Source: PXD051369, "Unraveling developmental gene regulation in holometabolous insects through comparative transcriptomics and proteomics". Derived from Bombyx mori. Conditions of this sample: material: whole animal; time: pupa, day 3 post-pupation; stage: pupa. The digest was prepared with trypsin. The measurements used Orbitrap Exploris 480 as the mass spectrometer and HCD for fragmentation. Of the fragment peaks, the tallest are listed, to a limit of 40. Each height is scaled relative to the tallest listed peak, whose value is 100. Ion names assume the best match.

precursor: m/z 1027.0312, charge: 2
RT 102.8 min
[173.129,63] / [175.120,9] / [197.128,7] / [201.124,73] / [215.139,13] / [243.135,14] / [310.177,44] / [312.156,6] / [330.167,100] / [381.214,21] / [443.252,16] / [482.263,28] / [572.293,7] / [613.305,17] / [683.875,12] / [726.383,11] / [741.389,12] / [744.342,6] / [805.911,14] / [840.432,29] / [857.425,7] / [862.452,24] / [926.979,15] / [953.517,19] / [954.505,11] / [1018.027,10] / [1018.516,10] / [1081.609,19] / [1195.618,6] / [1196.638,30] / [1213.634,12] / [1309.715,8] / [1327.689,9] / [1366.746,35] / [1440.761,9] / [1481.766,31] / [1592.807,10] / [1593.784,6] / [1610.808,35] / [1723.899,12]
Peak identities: y2 +YK (310.18) | y3 +A (381.21) | y4 +T (482.26) | y5 +M (613.31) | y6 +L (726.38) | y7 +N (840.43) | y8 +I (953.52) | y9 +K (1081.61) | y10 +D (1196.64) | y11 +L (1309.72) | y12 +G (1366.75) | y12²⁺ (683.88) | y13 +D (1481.77) | y13²⁺ (741.39) | y14 +E (1610.81) | y14²⁺ (805.91) | y15 +I (1723.90) | y15²⁺ (862.45) | y16²⁺ +E (926.98) | b2 +SL (201.12) | b3 +E (330.17) | b4 +I (443.25) | b5 +E (572.29) | b7 +DG (744.34) | b8 +L (857.43) | b11 +DKI (1213.63) | b12 +N (1327.69) | b13 +L (1440.76) | y14-H2O (1592.81) | y14-NH3 (1593.78) | b3-H2O (312.16) | b11-H2O (1195.62) | a2 (173.13) | prec-H2O²⁺ (1018.03) | prec-NH3²⁺ (1018.52) | int LE-CO (215.14) | int LE (243.14)
Peptide: SLEIEDGLDKINLMTAYK, almost certain
PTMs: none; Precursor error: +1.4 ppm; Bonds covered: 15 of 17; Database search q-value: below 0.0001